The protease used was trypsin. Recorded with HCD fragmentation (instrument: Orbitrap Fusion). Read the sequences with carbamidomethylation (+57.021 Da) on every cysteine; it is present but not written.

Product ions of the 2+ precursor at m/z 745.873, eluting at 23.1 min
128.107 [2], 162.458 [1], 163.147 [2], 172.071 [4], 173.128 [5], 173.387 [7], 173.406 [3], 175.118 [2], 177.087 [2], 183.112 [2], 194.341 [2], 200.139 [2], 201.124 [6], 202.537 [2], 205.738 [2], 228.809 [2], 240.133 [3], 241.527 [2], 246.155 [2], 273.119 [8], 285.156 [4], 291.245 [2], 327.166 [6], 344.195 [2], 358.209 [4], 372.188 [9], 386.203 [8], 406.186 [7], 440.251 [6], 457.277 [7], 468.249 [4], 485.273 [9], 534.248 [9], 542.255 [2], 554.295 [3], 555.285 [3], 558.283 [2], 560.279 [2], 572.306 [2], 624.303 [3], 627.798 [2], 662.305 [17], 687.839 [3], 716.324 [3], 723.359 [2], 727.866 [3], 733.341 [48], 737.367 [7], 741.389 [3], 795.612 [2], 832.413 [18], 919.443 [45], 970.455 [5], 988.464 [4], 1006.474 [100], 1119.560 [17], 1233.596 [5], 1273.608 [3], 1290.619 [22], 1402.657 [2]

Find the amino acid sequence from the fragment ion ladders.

A neutral mass of 1489.731 Da follows from the precursor at m/z 745.873 with charge 2+.

In the y series, reading runs from the C-terminus and begins at water plus a proton (19.018):
y1 175.118: +156.100 = R
y2 246.155: +71.037 = A
y3 406.186: +160.031 = C(+57.02)
y4 534.248: +128.062 = Q
y5 662.305: +128.057 = Q
y6 733.341: +71.036 = A
y7 832.413: +99.072 = V
y8 919.443: +87.030 = S
y9 1006.474: +87.031 = S
y10 1119.560: +113.086 = L/I
y11 1233.596: +114.036 = N
y12 1290.619: +57.023 = G
From the final y ion to the whole peptide (MH+): 200.12 = a gap consistent with L/I + S, or T + V

Reading the b ions from the N-terminus, with a proton (1.007) as the start:
b2 201.124: +200.117 = a gap consistent with L/I + S, or T + V
b4 372.188: +171.064 = a gap consistent with G + N
b5 485.273: +113.085 = L/I
b6 572.306: +87.033 = S

These steps get as far as <200.117>GNLSSVAQQCAR, leaving the gaps open. L is written for L/I.

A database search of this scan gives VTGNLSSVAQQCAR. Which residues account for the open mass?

Gap 200.117 -> VT (200.116)
Peptide mass: 1489.731 Da (calculated).

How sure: confident, 99%
Assignments: 1006.474 is y9, 733.341 is y6, 919.443 is y8, 1290.619 is y12, 832.413 is y7, 662.305 is y5, 1119.560 is y10, 534.248 is y4, 485.273 is b5, 372.188 is b4, 273.119 is internal TGN, 386.203 is internal TGNL, 406.186 is y3, 457.277 is a5, 737.367 is p-NH3 2+, 201.124 is b2, 173.128 is a2, 1233.596 is y11, 172.071 is internal GN, 988.464 is y9-H2O, 285.156 is internal GNL, 468.249 is b5-NH3, 1273.608 is y12-NH3, 555.285 is b6-NH3, 554.295 is b6-H2O, 716.324 is y6-NH3, 240.133 is b3-H2O, 246.155 is y2, 560.279 is y10 2+, 572.306 is b6, 344.195 is a4, 183.112 is b2-H2O, 175.118 is y1